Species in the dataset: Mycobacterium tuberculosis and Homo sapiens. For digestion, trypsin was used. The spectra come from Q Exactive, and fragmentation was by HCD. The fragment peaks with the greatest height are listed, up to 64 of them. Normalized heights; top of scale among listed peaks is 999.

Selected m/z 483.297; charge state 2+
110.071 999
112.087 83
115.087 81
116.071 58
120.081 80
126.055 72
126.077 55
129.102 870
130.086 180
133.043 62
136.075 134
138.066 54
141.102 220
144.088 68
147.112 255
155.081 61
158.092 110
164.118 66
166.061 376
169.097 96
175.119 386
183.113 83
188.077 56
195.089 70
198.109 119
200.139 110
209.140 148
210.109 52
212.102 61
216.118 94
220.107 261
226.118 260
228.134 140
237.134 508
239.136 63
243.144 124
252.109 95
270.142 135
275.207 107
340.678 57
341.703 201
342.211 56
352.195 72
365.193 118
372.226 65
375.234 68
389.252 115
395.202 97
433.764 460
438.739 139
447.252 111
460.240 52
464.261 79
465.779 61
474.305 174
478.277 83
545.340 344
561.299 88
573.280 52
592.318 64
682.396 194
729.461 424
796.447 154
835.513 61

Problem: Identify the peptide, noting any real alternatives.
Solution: VHGGLINKK
Estimated confidence: confident, 99%

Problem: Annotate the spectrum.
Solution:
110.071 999 H immonium
112.087 83 unassigned
115.087 81 unassigned
116.071 58 unassigned
120.081 80 unassigned
126.055 72 unassigned
126.077 55 unassigned
129.102 870 y1-H2O
130.086 180 y1-NH3
133.043 62 unassigned
136.075 134 unassigned
138.066 54 unassigned
141.102 220 unassigned
144.088 68 unassigned
147.112 255 y1
155.081 61 unassigned
158.092 110 unassigned
164.118 66 unassigned
166.061 376 unassigned
169.097 96 unassigned
175.119 386 unassigned
183.113 83 unassigned
188.077 56 unassigned
195.089 70 unassigned
198.109 119 unassigned
200.139 110 unassigned
209.140 148 a2
210.109 52 unassigned
212.102 61 unassigned
216.118 94 unassigned
220.107 261 unassigned
226.118 260 unassigned
228.134 140 internal GGL
237.134 508 b2
239.136 63 unassigned
243.144 124 unassigned
252.109 95 internal HGG
270.142 135 unassigned
275.207 107 y2
340.678 57 unassigned
341.703 201 unassigned
342.211 56 unassigned
352.195 72 unassigned
365.193 118 internal HGGL
372.226 65 y3-NH3
375.234 68 unassigned
389.252 115 y3
395.202 97 unassigned
433.764 460 y8^2
438.739 139 unassigned
447.252 111 unassigned
460.240 52 unassigned
464.261 79 b5
465.779 61 unassigned
474.305 174 unassigned
478.277 83 unassigned
545.340 344 unassigned
561.299 88 unassigned
573.280 52 unassigned
592.318 64 unassigned
682.396 194 unassigned
729.461 424 y7
796.447 154 unassigned
835.513 61 unassigned

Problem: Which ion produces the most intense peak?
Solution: At m/z 110.071: H immonium, corresponding to the immonium ion of histidine.

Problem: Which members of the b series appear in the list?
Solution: b2 and b5.

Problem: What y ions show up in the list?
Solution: y1, y2, y3, y7 and y8.

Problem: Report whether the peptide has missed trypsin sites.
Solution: Total missed: 1 (after K8).